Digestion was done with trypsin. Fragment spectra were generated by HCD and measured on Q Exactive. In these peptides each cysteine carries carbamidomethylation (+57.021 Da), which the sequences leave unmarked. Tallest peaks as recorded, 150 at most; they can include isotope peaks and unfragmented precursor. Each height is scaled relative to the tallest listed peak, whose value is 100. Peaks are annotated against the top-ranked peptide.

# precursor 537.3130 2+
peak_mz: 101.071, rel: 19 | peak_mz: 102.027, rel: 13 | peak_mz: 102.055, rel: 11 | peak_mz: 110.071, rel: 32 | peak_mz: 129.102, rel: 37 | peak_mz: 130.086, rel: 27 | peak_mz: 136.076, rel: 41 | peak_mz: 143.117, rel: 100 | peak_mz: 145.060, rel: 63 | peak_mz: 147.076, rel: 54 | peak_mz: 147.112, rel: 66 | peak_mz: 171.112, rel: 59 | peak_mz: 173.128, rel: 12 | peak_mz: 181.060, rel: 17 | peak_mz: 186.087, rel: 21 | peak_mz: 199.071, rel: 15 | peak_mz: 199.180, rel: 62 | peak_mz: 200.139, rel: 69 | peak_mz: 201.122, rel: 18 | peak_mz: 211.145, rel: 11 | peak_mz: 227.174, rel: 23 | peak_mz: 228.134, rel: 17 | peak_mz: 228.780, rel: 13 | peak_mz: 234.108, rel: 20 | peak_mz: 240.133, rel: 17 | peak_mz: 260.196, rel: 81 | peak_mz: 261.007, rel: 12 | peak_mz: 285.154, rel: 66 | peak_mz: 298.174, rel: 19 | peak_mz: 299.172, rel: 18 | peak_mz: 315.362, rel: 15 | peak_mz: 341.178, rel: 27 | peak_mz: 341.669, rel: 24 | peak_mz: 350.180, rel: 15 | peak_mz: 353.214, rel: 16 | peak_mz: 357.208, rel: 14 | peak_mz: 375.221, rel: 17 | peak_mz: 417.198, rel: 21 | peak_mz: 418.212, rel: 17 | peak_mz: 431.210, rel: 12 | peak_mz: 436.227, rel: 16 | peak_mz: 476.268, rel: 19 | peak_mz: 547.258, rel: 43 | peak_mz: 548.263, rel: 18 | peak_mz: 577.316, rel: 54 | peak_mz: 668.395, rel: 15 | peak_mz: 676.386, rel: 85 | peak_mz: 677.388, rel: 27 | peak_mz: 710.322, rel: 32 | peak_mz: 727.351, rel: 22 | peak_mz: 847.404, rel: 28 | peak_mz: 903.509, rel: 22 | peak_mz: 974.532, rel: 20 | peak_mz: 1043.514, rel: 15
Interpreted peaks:
129.102  y1-H2O
130.086  y1-NH3
143.117  a2
147.112  y1
171.112  b2
260.196  y2
285.154  b3
299.172  internal ANI
357.208  y3-H2O
375.221  y3
417.198  internal VTTD
431.210  internal TTDI
476.268  y4
577.316  y5
676.386  y6
677.388  y6 iso1
903.509  y8
Best match: VANIVTTDIK (high, 99%)
Modified residues: none
Elemental formula: C47H84N12O16
Mass error: -1.3 ppm
Intensity explained: 45%
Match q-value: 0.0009
Precursor neutral mass: 1072.611 Da
Residues the ladder does not order: V1-A2